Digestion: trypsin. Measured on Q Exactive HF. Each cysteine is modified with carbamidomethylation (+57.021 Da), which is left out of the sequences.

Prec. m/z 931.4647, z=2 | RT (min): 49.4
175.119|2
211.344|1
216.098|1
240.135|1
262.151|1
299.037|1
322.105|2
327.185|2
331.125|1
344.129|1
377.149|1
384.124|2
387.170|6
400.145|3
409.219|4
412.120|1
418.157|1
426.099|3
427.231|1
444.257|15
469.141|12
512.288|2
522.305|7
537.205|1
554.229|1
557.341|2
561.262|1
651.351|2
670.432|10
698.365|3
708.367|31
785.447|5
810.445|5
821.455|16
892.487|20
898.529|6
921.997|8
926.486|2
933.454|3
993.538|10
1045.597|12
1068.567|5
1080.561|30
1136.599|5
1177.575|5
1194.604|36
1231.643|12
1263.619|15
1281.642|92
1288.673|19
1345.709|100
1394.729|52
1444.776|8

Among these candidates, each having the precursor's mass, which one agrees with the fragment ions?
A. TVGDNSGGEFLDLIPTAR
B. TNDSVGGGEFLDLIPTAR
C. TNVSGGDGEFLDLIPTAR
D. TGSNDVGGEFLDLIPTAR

Candidate B.

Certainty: 0.99
Fragment matches:
175.119: y1
216.098: b2
331.125: b3
400.145: b4-H2O
418.157: b4
427.231: y4-NH3
444.257: y4
557.341: y5
670.432: y6
785.447: y7
898.529: y8
1045.597: y9
1345.709: y13
1444.776: y14